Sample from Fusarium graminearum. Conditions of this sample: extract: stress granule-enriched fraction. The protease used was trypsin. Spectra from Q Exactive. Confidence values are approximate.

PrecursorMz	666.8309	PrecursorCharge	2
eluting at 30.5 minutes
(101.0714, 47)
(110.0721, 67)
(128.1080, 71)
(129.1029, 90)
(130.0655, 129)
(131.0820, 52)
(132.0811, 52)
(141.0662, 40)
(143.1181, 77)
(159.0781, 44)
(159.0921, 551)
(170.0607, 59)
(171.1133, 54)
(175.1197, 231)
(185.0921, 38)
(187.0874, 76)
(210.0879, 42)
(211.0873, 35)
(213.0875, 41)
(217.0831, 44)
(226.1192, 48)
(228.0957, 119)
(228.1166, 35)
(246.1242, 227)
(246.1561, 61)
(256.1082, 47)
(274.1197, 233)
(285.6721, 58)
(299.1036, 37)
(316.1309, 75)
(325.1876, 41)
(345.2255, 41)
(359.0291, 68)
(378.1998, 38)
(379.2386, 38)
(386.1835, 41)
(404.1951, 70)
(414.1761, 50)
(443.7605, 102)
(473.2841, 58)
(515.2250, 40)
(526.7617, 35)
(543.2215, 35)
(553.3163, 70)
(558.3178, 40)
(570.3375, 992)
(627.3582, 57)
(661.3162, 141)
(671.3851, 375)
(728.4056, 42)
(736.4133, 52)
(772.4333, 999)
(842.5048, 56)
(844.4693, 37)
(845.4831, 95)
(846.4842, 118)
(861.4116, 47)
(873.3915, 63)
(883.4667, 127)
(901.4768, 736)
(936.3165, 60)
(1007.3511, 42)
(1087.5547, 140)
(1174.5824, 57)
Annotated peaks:
- y1, 175.1197
- y2, 246.1561
- y3, 345.2255
- y5, 473.2841
- y6, 570.3375
- y6(2+), 285.6721
- y7, 671.3851
- y8, 772.4333
- y9, 901.4768
- y10, 1087.5547
- y11, 1174.5824
- b2, 159.0781
- y6-NH3, 553.3163
- y9-H2O, 883.4667
- b2-H2O, 141.0662
- b3-H2O, 228.0957
- b4-H2O, 414.1761
- b5-H2O, 543.2215
- a2, 131.0820
- internal-AV-CO, 143.1181
- internal-AV, 171.1133
- internal-PGA, 226.1192
- internal-SW-CO, 246.1242
- internal-SW-H2O, 256.1082
- internal-SW, 274.1197
- internal-WE, 316.1309
- internal-PGAV, 325.1876
- imm. W, 159.0921
Peptide candidates:
1. GTSWETTPGAVAR	0.99
Chemical formula: C57H89N17O20
Precursor mass error: +0.2 ppm
Matched intensity: 72%
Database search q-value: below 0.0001